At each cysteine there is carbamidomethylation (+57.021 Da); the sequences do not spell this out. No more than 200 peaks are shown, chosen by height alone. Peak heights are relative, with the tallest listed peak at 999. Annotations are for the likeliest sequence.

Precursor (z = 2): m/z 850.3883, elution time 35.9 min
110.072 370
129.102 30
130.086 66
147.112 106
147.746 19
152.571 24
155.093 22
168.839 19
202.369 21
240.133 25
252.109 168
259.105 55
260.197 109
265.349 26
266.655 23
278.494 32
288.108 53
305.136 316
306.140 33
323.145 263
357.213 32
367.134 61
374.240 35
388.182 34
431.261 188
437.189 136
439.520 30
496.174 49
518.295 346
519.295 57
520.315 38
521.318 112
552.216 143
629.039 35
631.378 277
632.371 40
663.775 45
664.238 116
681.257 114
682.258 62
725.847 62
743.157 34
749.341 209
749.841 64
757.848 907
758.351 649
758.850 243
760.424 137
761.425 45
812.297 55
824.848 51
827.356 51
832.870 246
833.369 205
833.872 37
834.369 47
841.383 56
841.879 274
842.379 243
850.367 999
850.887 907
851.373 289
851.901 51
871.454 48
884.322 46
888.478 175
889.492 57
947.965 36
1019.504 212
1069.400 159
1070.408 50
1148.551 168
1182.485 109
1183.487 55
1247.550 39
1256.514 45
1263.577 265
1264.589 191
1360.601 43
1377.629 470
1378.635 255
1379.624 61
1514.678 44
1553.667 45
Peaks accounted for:
147.112  y1+
260.197  y2+
374.240  y3+
431.261  y4+
518.295  y5+
631.378  y6+
760.424  y7+
888.478  y8+
1019.504  y9+
1148.551  y10+
1263.577  y11+
1377.629  y12+
1514.678  y13+
757.848  y13++
323.145  b3+
437.189  b4+
552.216  b5+
681.257  b6+
812.297  b7+
1069.400  b9+
1182.485  b10+
663.775  b12++
1553.667  b14+
129.102  y1-H2O+
130.086  y1-NH3+
357.213  y3-NH3+
871.454  y8-NH3+
1360.601  y12-NH3+
749.341  y13-NH3++
305.136  b3-H2O+
664.238  b6-NH3+
841.383  prec-H2O++
841.879  prec-NH3++
252.109  int HN
259.105  int SGN
367.134  int HND
110.072  H immonium
306.140  b3-H2O+ isotope
519.295  y5+ isotope
682.258  b6+ isotope
749.841  y13-NH3++ isotope
758.351  y13++ isotope
758.850  y13++ 2nd isotope
761.425  y7+ isotope
842.379  prec-NH3++ isotope
1070.408  b9+ isotope
1183.487  b10+ isotope
1264.589  y11+ isotope
1378.635  y12+ isotope
Assignment: GQHNDEMQELSGNIK - high, 99%
Modified residues: none; Formula: C68H110N22O27S; Calculated monoisotopic mass: 1698.7631 Da; Explained intensity: 68%; Order taken from the database: G1-Q2

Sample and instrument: Sample species: Homo sapiens. The fragments were produced by HCD.